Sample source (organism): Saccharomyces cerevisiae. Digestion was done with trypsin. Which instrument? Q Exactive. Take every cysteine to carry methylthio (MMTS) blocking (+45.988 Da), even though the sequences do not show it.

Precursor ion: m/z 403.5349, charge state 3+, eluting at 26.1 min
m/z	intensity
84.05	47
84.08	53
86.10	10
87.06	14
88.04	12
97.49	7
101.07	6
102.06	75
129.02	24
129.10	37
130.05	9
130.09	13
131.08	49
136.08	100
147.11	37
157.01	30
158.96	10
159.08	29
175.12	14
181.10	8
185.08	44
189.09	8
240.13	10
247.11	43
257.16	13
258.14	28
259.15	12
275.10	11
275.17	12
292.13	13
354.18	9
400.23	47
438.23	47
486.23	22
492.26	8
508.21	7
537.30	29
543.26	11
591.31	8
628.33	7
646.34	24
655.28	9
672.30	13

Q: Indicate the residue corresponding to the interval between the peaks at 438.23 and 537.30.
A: Taking the difference yields 99.07, in agreement with valine (V), residue mass 99.07.

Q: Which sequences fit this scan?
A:
  KGANDGEVYQK - high, 99%

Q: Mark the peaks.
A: 84.05 -> E-18 immonium | 84.08 -> K-17 immonium | 87.06 -> N immonium | 88.04 -> D immonium | 101.07 -> Q immonium | 102.06 -> E immonium | 129.10 -> y1-18 | 130.09 -> y1-17 | 136.08 -> Y immonium | 147.11 -> y1 | 240.13 -> b3-17 | 257.16 -> b3 | 258.14 -> y2-17 | 275.17 -> y2 | 354.18 -> b4-17 | 438.23 -> y3 | 486.23 -> b5 | 537.30 -> y4 | 543.26 -> b6 | 655.28 -> b7-17 | 672.30 -> b7

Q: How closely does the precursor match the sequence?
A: Calculated m/z: 403.5350; error: -0.4 ppm.

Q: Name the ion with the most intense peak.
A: The ion at m/z 136.08 is Y immonium, corresponding to the immonium ion of tyrosine.

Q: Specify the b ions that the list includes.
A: b3, b5, b6 and b7.

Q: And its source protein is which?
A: Proteasome subunit alpha type-3 (PRE9, P23638), residues 218 to 228.